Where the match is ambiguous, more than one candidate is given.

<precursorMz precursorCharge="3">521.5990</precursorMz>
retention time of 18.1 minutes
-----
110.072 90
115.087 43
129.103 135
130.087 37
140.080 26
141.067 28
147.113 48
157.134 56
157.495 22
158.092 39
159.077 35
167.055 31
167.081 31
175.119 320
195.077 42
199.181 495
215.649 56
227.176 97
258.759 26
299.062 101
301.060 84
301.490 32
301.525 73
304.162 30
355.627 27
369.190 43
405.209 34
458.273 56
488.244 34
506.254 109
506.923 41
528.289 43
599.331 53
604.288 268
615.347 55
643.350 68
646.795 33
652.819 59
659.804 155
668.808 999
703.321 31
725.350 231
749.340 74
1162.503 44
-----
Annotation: [(175.119, "y1 +R"), (304.162, "y2 +E"), (405.209, "y3 +T"), (506.254, "y4 +T"), (749.340, "y6 +NE"), (604.288, "y11(2+)"), (668.808, "y12(2+) +E"), (725.350, "y13(2+) +I"), (227.176, "b2 +II"), (158.092, "y1-17"), (488.244, "y4-18"), (659.804, "y12-18(2+)"), (199.181, "a2")]
Proposed peptide: IIEGGSTRNETTER
Match probability: 99%
Formula: C62H107N21O26; Theoretical neutral mass: 1561.7696 Da; Precursor error: +3.6 ppm; Bond coverage: 8 of 13; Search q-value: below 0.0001

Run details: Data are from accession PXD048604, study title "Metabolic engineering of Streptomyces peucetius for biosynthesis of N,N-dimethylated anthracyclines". The sample is from Streptomyces peucetius subsp. caesius. For digestion, trypsin was used. The measurements used Q Exactive HF as the mass spectrometer and HCD for fragmentation.